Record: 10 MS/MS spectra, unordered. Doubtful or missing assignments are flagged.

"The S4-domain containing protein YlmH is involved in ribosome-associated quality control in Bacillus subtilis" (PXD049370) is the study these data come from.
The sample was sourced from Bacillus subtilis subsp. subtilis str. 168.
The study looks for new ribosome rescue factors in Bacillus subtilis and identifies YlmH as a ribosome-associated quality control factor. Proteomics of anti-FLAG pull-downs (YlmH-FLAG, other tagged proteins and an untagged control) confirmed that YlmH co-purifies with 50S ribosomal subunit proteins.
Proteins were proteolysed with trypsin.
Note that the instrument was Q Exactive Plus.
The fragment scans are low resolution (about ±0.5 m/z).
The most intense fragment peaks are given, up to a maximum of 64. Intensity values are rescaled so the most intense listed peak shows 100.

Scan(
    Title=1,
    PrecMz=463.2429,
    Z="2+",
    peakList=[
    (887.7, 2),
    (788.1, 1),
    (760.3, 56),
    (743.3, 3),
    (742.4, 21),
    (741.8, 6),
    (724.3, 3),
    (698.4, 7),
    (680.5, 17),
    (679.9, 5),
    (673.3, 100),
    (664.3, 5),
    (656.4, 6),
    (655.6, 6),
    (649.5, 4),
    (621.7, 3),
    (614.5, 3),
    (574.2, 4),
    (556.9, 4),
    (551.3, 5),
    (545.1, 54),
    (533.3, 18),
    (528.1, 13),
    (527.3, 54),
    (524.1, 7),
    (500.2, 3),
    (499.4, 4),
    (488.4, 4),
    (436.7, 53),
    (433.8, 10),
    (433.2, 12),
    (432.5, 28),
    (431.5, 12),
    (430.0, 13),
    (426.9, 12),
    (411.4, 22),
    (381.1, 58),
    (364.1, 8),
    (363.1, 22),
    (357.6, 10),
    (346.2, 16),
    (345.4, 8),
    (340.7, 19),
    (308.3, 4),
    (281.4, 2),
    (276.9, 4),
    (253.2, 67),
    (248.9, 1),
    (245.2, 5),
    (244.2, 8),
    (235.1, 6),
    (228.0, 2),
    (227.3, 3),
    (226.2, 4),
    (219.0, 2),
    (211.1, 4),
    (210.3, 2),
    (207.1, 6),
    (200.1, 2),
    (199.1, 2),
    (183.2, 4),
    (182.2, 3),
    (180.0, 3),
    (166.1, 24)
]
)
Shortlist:
- QVFGIQSF (99%)
Bonds covered: 5 of 7
Specificity: one end was not made by the enzyme
Peak identities:
166.1 y1+
253.2 y2+
381.1 y3+
551.3 y5+
698.4 y6+
228.0 b2+
545.1 b5+
673.3 b6+
760.3 b7+
235.1 y2-H2O+
363.1 y3-H2O+
533.3 y5-H2O+
211.1 b2-NH3+
527.3 b5-H2O+
742.4 b7-H2O+
200.1 a2+

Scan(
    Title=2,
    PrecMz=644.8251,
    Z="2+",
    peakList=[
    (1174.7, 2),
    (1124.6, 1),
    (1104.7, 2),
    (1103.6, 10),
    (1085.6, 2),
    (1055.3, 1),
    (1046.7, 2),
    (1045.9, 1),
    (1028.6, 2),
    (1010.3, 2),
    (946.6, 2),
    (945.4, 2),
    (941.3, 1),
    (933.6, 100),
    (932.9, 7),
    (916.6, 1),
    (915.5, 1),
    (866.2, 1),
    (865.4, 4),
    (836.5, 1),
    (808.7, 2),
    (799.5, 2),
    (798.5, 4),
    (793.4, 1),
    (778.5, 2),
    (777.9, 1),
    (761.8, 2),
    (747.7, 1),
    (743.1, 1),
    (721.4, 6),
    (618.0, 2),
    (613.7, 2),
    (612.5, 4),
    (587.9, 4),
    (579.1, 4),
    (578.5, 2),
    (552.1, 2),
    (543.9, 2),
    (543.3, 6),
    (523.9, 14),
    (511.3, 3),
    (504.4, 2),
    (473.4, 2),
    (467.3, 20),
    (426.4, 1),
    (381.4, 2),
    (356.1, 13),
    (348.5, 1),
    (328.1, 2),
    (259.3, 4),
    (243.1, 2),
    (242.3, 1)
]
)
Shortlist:
- [Formyl]-DVLPDPIYNSK (85%)
- none of these (15%)
Bonds covered: 4 of 10
Peak identities:
511.3 y4+
721.4 y6+
933.6 y8+
467.3 y8++
523.9 y9++
243.1 b2+
356.1 b3+

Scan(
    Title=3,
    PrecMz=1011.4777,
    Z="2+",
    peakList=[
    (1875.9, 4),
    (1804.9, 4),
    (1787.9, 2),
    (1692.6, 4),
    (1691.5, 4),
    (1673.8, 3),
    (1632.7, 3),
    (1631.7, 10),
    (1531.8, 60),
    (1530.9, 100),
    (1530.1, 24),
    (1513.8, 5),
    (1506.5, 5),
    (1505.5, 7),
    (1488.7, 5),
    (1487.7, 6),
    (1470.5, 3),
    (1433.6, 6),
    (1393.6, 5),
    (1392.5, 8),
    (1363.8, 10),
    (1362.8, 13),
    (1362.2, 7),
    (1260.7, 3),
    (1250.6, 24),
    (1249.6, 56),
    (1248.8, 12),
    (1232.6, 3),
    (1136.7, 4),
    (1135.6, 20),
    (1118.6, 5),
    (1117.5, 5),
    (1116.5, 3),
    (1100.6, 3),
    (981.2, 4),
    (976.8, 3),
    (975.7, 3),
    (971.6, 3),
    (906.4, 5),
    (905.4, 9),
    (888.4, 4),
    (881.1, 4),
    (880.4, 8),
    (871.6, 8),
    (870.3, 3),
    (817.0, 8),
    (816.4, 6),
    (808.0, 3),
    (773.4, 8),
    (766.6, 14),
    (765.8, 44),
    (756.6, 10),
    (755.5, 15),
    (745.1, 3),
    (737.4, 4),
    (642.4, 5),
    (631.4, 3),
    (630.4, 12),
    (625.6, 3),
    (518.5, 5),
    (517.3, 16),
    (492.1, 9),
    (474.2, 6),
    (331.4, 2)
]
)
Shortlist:
- FDQTPALN[Deamidated]QTC[Carbamidomethyl]DIGEIAK (70%)
- FDQTPALNQ[Deamidated]TC[Carbamidomethyl]DIGEIAK (25%)
Peak identities under the best match:
331.4 y3+
517.3 y5+
630.4 y6+
905.4 y8+
1249.6 y11+
1362.8 y12+
1433.6 y13+
1530.9 y14+
765.8 y14++
1631.7 y15+
816.4 y15++
880.4 y16++
492.1 b4+
773.4 b7+
1392.5 b12+
1505.5 b13+
1804.9 b16+
1875.9 b17+
1116.5 y10-H2O+
1232.6 y11-NH3+
1513.8 y14-NH3+
474.2 b4-H2O+
642.4 b6-H2O+
755.5 b7-H2O+
870.3 b8-H2O+
1100.6 b10-NH3+
1260.7 b11-NH3+
1487.7 b13-H2O+
1673.8 b15-H2O+
1787.9 b16-NH3+
518.5 y5+ isotope
631.4 y6+ isotope
906.4 y8+ isotope
1250.6 y11+ isotope
1363.8 y12+ isotope
1393.6 b12+ isotope
1506.5 b13+ isotope
1531.8 y14+ isotope
1632.7 y15+ isotope

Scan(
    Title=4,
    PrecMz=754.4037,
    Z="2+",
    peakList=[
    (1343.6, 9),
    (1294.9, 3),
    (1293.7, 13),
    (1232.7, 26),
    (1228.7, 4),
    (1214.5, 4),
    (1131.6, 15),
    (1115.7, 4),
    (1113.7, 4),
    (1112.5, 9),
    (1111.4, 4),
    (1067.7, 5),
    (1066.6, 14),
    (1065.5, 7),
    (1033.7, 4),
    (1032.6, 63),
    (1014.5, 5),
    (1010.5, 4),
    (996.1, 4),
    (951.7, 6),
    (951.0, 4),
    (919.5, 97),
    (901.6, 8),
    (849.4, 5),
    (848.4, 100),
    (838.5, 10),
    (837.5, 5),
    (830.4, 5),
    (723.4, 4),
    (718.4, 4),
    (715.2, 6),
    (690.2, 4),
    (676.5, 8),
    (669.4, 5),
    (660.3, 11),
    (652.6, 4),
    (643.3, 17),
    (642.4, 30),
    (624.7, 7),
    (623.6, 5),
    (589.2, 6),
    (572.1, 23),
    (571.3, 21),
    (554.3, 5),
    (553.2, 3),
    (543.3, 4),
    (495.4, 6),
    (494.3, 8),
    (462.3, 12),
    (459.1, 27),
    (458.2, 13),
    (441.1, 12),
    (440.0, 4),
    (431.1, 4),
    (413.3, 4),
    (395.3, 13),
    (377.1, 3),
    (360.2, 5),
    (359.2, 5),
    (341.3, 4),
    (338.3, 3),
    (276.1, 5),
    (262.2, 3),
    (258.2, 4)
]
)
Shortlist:
- QFTVLAN[Deamidated]GTLSLDK (98%)
Bonds covered: 8 of 13
Peak identities:
262.2 y2+
462.3 y4+
676.5 y6+
848.4 y8+
919.5 y9+
1032.6 y10+
1131.6 y11+
1232.7 y12+
276.1 b2+
377.1 b3+
589.2 b5+
660.3 b6+
830.4 y8-H2O+
1014.5 y10-H2O+
258.2 b2-H2O+
359.2 b3-H2O+
360.2 b3-NH3+
458.2 b4-H2O+
459.1 b4-NH3+
571.3 b5-H2O+
642.4 b6-H2O+
1115.7 b11-H2O+
1228.7 b12-H2O+
1343.6 b13-H2O+
849.4 y8+ isotope
1033.7 y10+ isotope

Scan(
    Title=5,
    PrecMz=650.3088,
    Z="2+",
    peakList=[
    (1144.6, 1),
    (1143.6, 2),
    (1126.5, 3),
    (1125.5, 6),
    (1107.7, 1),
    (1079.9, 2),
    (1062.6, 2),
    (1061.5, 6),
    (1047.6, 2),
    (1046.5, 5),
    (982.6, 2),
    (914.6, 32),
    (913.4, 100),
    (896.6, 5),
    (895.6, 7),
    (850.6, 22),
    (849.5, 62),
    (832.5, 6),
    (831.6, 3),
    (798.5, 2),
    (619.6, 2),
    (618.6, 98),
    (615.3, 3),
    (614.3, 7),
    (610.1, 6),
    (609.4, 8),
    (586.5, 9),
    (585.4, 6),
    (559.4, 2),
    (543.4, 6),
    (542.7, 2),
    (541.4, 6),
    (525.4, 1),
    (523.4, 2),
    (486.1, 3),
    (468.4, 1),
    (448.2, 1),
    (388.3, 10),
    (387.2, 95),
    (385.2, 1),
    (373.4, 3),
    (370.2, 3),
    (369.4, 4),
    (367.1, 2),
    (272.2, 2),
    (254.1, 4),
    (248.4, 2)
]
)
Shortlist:
- RPGSM[Oxidation]GPVDPN[Deamidated]R (75%)
- none of these (25%)
Peak identities:
387.2 y3+
1046.5 y10+
1143.6 y11+
254.1 b2+
798.5 b8+
913.4 b9+
272.2 y2-H2O+
585.4 b6-NH3+
895.6 b9-H2O+
982.6 a10+
388.3 y3+ isotope
896.6 b9-H2O+ isotope
914.6 b9+ isotope
1047.6 y10+ isotope
1144.6 y11+ isotope

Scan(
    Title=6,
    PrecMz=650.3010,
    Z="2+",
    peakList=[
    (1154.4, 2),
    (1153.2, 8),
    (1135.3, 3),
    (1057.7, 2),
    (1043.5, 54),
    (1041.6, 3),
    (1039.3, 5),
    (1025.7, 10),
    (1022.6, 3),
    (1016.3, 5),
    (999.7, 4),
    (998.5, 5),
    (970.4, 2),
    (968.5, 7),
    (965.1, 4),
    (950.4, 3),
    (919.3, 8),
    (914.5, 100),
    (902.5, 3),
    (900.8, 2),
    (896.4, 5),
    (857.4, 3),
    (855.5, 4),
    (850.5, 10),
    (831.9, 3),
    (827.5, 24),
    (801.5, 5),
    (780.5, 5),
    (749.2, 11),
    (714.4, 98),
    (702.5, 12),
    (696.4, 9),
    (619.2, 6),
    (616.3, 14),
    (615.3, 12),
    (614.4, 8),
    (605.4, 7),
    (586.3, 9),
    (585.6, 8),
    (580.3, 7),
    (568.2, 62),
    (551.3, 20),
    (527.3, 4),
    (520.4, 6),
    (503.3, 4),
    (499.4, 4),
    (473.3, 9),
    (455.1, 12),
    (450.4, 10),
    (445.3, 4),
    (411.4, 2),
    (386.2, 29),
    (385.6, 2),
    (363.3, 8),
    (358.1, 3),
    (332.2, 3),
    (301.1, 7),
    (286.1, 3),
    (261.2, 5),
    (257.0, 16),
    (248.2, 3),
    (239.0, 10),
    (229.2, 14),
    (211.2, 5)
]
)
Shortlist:
- [Acetyl]-DVESIYTSDTK (80%)
- none of these (20%)
Peak identities:
248.2 y2+
363.3 y3+
450.4 y4+
551.3 y5+
714.4 y6+
827.5 y7+
914.5 y8+
1043.5 y9+
386.2 b3+
473.3 b4+
586.3 b5+
749.2 b6+
850.5 b7+
696.4 y6-H2O+
896.4 y8-H2O+
239.0 b2-H2O+
455.1 b4-H2O+
919.3 b8-H2O+
229.2 a2+
445.3 a4+

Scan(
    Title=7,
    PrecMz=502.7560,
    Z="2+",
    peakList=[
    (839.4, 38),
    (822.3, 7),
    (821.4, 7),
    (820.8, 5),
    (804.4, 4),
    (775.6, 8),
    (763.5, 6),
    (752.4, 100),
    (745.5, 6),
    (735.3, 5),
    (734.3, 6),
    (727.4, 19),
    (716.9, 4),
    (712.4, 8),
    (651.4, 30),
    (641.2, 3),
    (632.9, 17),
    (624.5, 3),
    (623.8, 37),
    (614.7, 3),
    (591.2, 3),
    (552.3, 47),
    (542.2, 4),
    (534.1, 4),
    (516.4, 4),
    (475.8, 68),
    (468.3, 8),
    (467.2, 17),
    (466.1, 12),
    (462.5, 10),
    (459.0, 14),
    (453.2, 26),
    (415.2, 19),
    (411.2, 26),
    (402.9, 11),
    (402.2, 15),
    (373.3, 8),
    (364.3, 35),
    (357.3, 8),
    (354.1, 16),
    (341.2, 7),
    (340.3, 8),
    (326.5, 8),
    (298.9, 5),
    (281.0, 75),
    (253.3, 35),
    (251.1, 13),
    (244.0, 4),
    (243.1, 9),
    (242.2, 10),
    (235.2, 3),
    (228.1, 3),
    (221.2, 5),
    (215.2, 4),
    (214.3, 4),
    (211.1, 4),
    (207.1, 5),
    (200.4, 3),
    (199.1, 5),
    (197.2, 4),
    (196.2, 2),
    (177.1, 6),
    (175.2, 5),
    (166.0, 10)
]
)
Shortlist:
- QIPNPTTSF (99%)
Bonds covered: 5 of 8
Specificity: one end was not made by the enzyme
Peak identities:
166.0 y1+
253.3 y2+
354.1 y3+
552.3 y5+
763.5 y7+
242.2 b2+
453.2 b4+
651.4 b6+
752.4 b7+
839.4 b8+
235.2 y2-H2O+
745.5 y7-H2O+
734.3 b7-H2O+
821.4 b8-H2O+
214.3 a2+

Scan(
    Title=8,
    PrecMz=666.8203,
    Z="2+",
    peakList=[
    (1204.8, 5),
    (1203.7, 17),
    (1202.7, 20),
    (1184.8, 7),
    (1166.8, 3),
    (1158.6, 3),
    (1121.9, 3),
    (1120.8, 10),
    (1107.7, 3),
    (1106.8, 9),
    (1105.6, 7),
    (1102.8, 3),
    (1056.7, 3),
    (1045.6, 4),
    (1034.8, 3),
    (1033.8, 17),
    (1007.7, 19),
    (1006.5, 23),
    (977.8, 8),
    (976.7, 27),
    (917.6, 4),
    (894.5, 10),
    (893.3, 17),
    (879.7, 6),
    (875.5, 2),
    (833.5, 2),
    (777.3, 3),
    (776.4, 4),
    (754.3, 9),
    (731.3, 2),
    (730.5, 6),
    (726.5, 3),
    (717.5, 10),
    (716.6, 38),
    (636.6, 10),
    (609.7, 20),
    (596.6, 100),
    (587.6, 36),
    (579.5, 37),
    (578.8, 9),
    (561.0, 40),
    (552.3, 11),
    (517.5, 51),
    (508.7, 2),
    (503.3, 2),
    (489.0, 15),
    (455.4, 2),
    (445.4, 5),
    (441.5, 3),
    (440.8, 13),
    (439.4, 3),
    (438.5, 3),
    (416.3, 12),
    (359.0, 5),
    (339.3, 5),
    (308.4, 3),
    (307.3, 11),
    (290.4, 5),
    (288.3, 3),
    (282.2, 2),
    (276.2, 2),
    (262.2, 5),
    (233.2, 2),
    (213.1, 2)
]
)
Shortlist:
- [Delta:H(2)C(2)]-DASGPYHYQLR (70%)
- none of these (30%)
Peak identities:
288.3 y2+
416.3 y3+
579.5 y4+
716.6 y5+
359.0 y5++
879.7 y6+
976.7 y7+
489.0 y7++
1033.8 y8+
517.5 y8++
1120.8 y9+
561.0 y9++
596.6 y10++
213.1 b2+
754.3 b7+
917.6 b8+
1045.6 b9+
1158.6 b10+
1102.8 y9-H2O+
587.6 y10-H2O++
282.2 b3-H2O+
339.3 b4-H2O+
726.5 a7+
717.5 y5+ isotope
977.8 y7+ isotope
1034.8 y8+ isotope
1121.9 y9+ isotope

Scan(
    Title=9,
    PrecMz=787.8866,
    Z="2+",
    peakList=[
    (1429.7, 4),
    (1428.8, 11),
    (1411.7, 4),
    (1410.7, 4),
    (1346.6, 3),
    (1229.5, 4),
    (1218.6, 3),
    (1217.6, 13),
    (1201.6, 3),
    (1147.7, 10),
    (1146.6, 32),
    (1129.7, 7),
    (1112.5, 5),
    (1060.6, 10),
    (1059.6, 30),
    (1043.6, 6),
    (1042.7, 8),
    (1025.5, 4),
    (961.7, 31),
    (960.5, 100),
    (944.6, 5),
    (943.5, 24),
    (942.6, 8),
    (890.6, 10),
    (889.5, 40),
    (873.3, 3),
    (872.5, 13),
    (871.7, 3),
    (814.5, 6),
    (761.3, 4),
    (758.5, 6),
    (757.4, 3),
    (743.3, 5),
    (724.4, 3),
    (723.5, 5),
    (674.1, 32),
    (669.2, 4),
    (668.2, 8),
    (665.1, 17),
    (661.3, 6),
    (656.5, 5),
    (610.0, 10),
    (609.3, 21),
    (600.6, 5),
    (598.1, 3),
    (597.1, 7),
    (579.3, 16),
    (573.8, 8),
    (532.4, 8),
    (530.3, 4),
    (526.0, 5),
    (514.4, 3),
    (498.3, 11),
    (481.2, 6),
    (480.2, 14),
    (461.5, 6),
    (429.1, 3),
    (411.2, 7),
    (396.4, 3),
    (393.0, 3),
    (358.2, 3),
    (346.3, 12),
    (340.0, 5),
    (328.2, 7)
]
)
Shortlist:
- Q[Deamidated]VEASVANNEADKAK (99%)
Bonds covered: 10 of 14
Peak identities:
346.3 y3+
532.4 y5+
661.3 y6+
889.5 y8+
960.5 y9+
1059.6 y10+
530.3 y10++
1146.6 y11+
1217.6 y12+
609.3 y12++
674.1 y13++
723.5 y14++
358.2 b3+
1229.5 b12+
328.2 y3-H2O+
757.4 y7-H2O+
758.5 y7-NH3+
872.5 y8-NH3+
942.6 y9-H2O+
943.5 y9-NH3+
1129.7 y11-NH3+
665.1 y13-H2O++
411.2 b4-H2O+
498.3 b5-H2O+
1025.5 b10-H2O+
1410.7 b14-H2O+
1411.7 b14-NH3+
1201.6 a12+
1428.8 b14+ or y14-NH3+
890.6 y8+ isotope
944.6 y9-NH3+ isotope
961.7 y9+ isotope
1060.6 y10+ isotope
1147.7 y11+ isotope
1218.6 y12+ isotope

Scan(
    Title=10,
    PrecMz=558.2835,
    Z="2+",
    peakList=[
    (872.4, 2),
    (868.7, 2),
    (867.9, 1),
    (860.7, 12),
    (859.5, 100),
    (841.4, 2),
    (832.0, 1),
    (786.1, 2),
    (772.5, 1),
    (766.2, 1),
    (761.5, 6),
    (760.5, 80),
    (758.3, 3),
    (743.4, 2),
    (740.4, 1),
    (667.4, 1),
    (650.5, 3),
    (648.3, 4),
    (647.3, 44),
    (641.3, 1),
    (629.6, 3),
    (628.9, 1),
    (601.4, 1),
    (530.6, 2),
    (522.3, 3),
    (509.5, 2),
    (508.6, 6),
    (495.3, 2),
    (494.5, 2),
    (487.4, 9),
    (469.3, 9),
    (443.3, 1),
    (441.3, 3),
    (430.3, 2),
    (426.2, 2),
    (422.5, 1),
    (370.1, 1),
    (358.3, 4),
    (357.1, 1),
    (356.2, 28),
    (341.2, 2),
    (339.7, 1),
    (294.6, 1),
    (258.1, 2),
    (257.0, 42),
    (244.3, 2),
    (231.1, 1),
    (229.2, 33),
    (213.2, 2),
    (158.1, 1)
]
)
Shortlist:
- [Delta:H(2)C(2)]-VMVIC[Carbamidomethyl]ENPK (55%)
- none of these (45%)
Peak identities:
244.3 y2+
358.3 y3+
487.4 y4+
647.3 y5+
760.5 y6+
859.5 y7+
257.0 b2+
356.2 b3+
469.3 b4+
758.3 b6+
841.4 y7-H2O+
229.2 a2+
441.3 a4+
357.1 b3+ isotope
648.3 y5+ isotope
761.5 y6+ isotope
860.7 y7+ isotope